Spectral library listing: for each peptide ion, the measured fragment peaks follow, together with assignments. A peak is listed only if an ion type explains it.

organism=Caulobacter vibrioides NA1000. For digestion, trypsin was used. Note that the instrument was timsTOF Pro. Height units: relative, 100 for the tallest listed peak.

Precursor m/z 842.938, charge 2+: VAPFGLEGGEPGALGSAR
415.2348(2) b4
472.2603(3) b5
557.3508(7) a6
585.3433(8) b6
601.3018(3) int PFGLEG
714.3877(7) b7
728.4046(24) y8
771.4073(3) b8
793.4033(7) y17++
857.4526(8) y9
914.4734(9) y10
957.4700(3) b10
971.4945(17) y11
1100.5343(4) y12
1514.7654(100) y16
Est. probability: 0.99

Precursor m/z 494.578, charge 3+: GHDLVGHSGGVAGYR
292.1048(18) b3-H2O
338.1824(19) y2
423.1971(22) b4
443.2199(27) y9-H2O++
449.2168(11) y4-NH3
480.7385(18) y10++
521.2570(20) y11-H2O++
530.2681(22) y11++
622.3230(14) y6
644.3231(48) y13++
679.3580(50) y7
766.3839(100) y8
Est. probability: 0.99